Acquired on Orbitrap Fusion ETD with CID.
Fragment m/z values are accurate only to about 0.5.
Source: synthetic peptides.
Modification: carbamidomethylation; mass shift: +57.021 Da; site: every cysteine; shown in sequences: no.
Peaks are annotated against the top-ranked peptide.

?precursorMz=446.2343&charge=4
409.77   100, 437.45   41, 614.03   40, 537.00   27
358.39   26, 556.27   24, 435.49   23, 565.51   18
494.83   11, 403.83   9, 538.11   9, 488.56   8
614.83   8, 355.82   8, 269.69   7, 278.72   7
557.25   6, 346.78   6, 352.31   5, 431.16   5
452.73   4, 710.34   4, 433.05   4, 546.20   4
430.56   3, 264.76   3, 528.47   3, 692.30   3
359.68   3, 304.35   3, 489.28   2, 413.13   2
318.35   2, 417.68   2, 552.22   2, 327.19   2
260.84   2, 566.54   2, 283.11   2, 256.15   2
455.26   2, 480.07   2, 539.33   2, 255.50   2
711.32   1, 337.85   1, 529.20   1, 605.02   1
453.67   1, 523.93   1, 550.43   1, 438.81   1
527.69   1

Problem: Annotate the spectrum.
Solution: 452.73 -> y9(2+), 488.56 -> y10(2+) +A, 537.00 -> y11(2+) +P, 358.39 -> y11(3+), 565.51 -> y12(2+) +G, 614.03 -> y13(2+) +P, 409.77 -> y13(3+), 494.83 -> y16(3+) +PGT, 556.27 -> b6, 710.34 -> b8 +PG, 692.30 -> b8-H2O, 437.45 -> y14-H2O(3+) or b5-H2O, 557.25 -> b6 M+1, 711.32 -> b8 M+1

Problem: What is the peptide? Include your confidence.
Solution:
1. DGKPGTPGPAGEKGNKGSK, secure

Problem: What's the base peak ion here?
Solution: The ion observed at m/z 409.77 is y13(3+). It represents the last 13 residues (PGPAGEKGNKGSK), charge 3+.